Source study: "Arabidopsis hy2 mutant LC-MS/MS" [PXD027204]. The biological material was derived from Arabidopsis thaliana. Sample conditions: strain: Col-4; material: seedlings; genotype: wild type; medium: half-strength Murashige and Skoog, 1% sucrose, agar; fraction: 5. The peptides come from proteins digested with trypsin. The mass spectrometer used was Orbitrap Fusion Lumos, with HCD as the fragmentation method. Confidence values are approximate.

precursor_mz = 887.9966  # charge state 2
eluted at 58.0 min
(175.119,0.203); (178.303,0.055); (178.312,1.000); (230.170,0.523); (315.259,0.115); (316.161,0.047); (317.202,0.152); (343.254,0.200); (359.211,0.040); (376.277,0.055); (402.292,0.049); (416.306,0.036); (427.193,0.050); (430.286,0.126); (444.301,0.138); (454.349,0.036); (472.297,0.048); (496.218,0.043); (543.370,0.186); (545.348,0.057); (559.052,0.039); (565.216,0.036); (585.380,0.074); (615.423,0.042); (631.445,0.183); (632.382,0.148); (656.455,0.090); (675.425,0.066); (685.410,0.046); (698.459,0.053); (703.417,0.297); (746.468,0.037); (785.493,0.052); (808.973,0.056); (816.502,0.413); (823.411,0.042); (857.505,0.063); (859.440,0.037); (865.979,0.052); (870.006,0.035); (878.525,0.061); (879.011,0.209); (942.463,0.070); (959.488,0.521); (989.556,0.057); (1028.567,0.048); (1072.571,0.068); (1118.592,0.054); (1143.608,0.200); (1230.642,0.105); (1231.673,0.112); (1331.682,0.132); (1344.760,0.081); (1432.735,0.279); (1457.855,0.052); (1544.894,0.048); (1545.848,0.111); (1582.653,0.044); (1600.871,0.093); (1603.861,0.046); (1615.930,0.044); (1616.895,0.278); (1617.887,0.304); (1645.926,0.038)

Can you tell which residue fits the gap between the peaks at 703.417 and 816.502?
For a gap of 113.085, the match is leucine or isoleucine (L/I), with residue mass 113.084.

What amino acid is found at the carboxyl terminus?
That is arginine (R).

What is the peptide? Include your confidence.
[+229.1629]-LTTSAIPNSQSLASR
Estimated probability: 99%
Alternatives: nothing close

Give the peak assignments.
230.170 intact tag; 959.488 y9; 816.502 b6; 703.417 b5; 1432.735 y14; 175.119 y1; 1143.608 y11; 343.254 b1; 632.382 b4; 444.301 b2; 1331.682 y13; 315.259 a1; 1230.642 y12; 1600.871 b14; 942.463 y9-NH3; 1072.571 y10; 675.425 a5; 545.348 b3; 427.193 int PNSQ; 316.161 y3-NH3; 685.410 b5-H2O; 416.306 a2

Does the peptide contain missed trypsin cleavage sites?
The peptide contains none.

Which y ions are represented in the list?
y1, y9, y10, y11, y12, y13 and y14.

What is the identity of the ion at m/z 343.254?
For m/z 343.254, the assignment is b1: the first residue (L), charge 1+.